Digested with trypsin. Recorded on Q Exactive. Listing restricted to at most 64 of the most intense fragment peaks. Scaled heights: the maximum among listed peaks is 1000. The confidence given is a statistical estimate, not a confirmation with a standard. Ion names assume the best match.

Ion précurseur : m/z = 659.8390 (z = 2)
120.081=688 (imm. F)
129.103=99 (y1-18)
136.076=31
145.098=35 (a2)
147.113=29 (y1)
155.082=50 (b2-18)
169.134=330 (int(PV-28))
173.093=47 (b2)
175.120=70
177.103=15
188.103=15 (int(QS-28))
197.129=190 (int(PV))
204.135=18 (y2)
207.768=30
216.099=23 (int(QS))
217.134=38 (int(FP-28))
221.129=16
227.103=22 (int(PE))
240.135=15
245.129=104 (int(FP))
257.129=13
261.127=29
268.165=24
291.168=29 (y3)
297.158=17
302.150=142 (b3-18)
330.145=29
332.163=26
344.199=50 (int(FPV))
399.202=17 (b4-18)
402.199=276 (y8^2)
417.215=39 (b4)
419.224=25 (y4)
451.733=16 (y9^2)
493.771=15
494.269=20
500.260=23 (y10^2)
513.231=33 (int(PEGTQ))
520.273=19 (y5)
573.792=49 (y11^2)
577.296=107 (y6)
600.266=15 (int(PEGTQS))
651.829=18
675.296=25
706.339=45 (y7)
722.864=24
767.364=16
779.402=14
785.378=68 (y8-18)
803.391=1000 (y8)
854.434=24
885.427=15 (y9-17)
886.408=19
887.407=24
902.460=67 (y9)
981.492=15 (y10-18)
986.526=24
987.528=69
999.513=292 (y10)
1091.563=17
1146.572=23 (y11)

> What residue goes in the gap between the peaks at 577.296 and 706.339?
Observed 129.043, residue mass 129.043, matched to glutamate (E).

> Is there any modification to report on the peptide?
None.

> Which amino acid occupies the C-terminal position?
Lysine, symbol K.

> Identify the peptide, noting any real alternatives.
ATFPVPEGTQSGK [almost certain, 99%]

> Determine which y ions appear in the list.
y1, y2, y3, y4, y5, y6, y7, y8, y9, y10 and y11.

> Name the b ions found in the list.
b2 and b4.